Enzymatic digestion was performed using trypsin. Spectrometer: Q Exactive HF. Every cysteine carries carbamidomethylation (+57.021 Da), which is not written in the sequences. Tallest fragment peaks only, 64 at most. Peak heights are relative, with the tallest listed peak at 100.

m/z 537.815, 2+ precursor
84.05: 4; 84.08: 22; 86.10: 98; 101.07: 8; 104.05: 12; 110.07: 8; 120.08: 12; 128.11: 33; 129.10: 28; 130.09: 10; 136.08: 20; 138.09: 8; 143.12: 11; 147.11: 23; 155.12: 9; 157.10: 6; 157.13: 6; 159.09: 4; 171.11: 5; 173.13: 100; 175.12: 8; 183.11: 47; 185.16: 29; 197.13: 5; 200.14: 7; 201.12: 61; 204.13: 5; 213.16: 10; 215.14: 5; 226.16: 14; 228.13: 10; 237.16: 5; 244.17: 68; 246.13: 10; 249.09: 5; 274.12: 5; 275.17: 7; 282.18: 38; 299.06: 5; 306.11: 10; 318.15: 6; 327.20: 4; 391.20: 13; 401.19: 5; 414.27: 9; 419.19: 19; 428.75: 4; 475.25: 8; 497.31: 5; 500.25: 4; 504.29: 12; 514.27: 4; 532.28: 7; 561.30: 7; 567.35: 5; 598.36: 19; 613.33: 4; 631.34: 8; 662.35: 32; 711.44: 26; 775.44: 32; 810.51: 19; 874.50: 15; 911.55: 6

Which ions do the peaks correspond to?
[(84.08, "Imm-K-NH3"), (86.10, "Imm-L/I"), (104.05, "Imm-M"), (129.10, "y1-H2O"), (130.09, "y1-NH3"), (143.12, "int. GL-CO"), (147.11, "y1"), (171.11, "int. GL"), (173.13, "a2"), (183.11, "b2-H2O"), (185.16, "int. VL-CO"), (197.13, "int. LT-H2O"), (201.12, "b2"), (213.16, "int. VL"), (215.14, "int. LT"), (226.16, "y2-H2O"), (244.17, "y2"), (249.09, "int. TM(ox)"), (282.18, "b3-H2O"), (306.11, "int. TM(ox)G"), (318.15, "int. M(ox)GL"), (414.27, "y4"), (419.19, "int. LTM(ox)G"), (428.75, "y8-H2O²⁺"), (497.31, "y5-CH4SO"), (561.30, "y5"), (598.36, "y6-CH4SO"), (662.35, "y6"), (711.44, "y7-CH4SO"), (775.44, "y7"), (810.51, "y8-CH4SO"), (874.50, "y8"), (911.55, "y9-CH4SO")]

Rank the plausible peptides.
VTVLTM(ox)GLPK [99%]

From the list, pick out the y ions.
y1, y2, y4, y5, y6, y7 and y8.

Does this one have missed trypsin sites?
No site was missed.

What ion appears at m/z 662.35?
m/z 662.35 corresponds to y6, i.e. the last 6 residues (TMGLPK), charge 1+.